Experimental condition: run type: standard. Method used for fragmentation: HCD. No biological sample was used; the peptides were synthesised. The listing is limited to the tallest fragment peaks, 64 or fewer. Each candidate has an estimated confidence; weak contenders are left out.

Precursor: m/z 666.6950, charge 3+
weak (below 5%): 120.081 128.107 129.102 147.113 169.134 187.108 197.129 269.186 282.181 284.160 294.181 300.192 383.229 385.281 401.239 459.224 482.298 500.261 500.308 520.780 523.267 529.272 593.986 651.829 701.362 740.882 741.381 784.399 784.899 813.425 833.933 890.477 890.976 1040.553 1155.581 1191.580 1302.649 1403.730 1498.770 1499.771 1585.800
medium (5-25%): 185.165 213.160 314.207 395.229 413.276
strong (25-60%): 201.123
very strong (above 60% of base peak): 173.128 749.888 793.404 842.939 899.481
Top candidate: TVIVSPVFDNIRFDTFK
Confidence in the match: 0.99
PTMs: none
Chemical formula: C94H144N22O26
Precursor error: +0.5 ppm
Neutral mass: 1997.063 Da
Order not shown by the fragments: T1-V2, N10-I11, R12-D14
Annotated peaks: 120.081 (Imm-F), 129.102 (y1-H2O), 147.113 (y1), 169.134 (internal PV-CO), 173.128 (a2), 185.165 (internal VI-CO), 187.108 (internal VS), 197.129 (internal PV), 201.123 (b2), 213.160 (internal VI), 282.181 (internal IVS-H2O), 284.160 (internal VSP), 294.181 (y2), 300.192 (internal IVS), 314.207 (b3), 383.229 (internal VSPV), 385.281 (a4), 395.229 (y3), 413.276 (b4), 459.224 (internal PVFD), 482.298 (b5-H2O), 500.308 (b5), 520.780 (y8²⁺), 651.829 (y10²⁺), 701.362 (y11²⁺), 740.882 (y12-H2O²⁺), 741.381 (y12-NH3²⁺), 749.888 (y12²⁺), 784.399 (y13-H2O²⁺), 784.899 (y13-NH3²⁺), 793.404 (y13²⁺), 813.425 (y6), 833.933 (y14-H2O²⁺), 842.939 (y14²⁺), 890.477 (y15-H2O²⁺), 890.976 (y15-H2O²⁺ isotope), 899.481 (y15²⁺), 1040.553 (y8), 1155.581 (y9), 1302.649 (y10), 1498.770 (y12), 1499.771 (y12 isotope), 1585.800 (y13)